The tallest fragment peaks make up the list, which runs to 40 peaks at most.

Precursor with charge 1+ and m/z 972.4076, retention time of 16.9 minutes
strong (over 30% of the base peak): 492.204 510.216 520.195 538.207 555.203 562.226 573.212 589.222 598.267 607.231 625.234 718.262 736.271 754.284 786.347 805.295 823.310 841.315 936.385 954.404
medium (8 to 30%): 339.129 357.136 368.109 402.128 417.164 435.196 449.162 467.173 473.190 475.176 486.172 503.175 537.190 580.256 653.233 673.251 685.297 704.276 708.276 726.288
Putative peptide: GETSYSESL
How sure: firm
Modifications: none
Protein's organism: Homo sapiens
Observed mass: 971.400 Da
Peak assignments:
- b4-H2O, 357.136
- y4, 435.196
- internal-SYSE, 467.173
- a5, 510.216
- b5-H2O, 520.195
- b5, 538.207
- y5-H2O, 580.256
- y5, 598.267
- b6-H2O, 607.231
- b6, 625.234
- y6, 685.297
- a7, 726.288
- b7-H2O, 736.271
- b7, 754.284
- y7, 786.347
- b8-H2O, 823.310
- b8, 841.315
- precursor-H2O, 954.404

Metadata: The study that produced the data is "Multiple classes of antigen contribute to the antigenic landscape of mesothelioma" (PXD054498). Source species: Homo sapiens. Recorded for this sample: material: pleural effusion cells; clinical group: epithelioid malignant pleural mesothelioma; extract: HLA class I peptides (W6/32 immunoprecipitation). The peptides were analyzed without enzymatic digestion. Which instrument? Bruker Daltonics timsTOF series.